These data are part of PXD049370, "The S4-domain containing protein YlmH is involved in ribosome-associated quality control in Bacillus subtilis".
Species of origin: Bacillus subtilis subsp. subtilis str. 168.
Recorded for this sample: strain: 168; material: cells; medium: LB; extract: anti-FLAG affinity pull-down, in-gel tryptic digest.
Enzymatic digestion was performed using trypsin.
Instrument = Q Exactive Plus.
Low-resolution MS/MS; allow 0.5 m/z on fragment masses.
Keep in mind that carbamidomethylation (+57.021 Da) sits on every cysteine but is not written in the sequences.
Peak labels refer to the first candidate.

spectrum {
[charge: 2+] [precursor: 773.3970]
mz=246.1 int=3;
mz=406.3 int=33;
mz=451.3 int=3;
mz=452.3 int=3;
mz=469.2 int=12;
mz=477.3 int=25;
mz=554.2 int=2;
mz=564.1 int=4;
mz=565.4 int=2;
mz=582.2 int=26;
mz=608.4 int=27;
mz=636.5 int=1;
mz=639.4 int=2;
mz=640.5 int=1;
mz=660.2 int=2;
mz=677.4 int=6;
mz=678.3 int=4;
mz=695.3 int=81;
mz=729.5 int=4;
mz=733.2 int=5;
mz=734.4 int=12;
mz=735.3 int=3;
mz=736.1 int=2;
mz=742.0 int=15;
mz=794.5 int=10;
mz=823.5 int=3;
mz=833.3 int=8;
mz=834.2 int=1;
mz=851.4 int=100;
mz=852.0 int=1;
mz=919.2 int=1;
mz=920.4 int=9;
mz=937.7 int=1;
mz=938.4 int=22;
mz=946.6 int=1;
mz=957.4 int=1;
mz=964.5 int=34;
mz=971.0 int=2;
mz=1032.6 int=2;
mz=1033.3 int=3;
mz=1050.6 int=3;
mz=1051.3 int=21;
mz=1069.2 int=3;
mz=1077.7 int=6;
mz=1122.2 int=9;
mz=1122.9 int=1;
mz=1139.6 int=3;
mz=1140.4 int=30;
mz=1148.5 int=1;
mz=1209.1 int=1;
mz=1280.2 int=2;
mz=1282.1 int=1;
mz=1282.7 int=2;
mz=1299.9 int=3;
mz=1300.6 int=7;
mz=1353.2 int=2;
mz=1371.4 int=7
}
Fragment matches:
y2 +AR 246.1
y3 +C 406.3
y4 +A 477.3
y5 +M 608.4
y7 +VS 794.5
y8 +G 851.4
y9 +L 964.5
y10 +I 1077.7
b5 469.2
b6 +I 582.2
b10 938.4
b12 +MA 1140.4
b13 +C 1300.6
b5-H2O 451.3
b5-NH3 452.3
b8-H2O 734.4
b10-H2O 920.4
a9 823.5
y6 or b7 695.3
y8-H2O or b9-H2O 833.3
Leading candidate: [+42.0106]-LGANAILGVSMACAR, probability 80%